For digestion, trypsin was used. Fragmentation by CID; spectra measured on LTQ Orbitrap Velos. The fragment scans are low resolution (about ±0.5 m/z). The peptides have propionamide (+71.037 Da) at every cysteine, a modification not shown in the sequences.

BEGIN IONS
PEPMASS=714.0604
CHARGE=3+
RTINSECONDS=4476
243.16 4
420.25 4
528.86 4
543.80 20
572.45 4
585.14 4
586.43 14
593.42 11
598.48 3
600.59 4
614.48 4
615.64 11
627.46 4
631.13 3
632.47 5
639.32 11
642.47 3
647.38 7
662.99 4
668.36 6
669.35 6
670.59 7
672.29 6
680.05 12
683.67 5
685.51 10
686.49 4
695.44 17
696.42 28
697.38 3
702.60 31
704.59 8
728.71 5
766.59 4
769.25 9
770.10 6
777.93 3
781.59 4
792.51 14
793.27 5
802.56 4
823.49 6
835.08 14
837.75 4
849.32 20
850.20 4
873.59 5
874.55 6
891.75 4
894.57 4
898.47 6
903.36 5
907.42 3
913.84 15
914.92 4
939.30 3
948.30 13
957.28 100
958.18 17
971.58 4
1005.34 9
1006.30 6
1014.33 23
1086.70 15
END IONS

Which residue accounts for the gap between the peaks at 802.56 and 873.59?
The gap amounts to 71.03; the matching residue is alanine (A) at residue mass 71.04.

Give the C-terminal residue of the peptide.
K, that is, lysine.

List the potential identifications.
INSELQLIIDKATDPWGVK
Certainty: almost certain, 99%
Lower-ranked matches: -

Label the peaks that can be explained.
* 586.43 = y5+
* 802.56 = y7+
* 873.59 = y8+
* 615.64 = y11++
* 792.51 = y14++
* 849.32 = y15++
* 913.84 = y16++
* 957.28 = y17++
* 1014.33 = y18++
* 685.51 = b6+
* 777.93 = b14++
* 668.36 = b6-NH3+
* 894.57 = b8-NH3+
* 948.30 = b17++ or y17-H2O++
* 686.49 = b6+ 13C

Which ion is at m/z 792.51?
That's y14++ at m/z 792.51, in other words the last 14 residues (QLIIDKATDPWGVK), charge 2+.

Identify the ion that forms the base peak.
The peak at m/z 957.28 is y17++: the last 17 residues (SELQLIIDKATDPWGVK), charge 2+.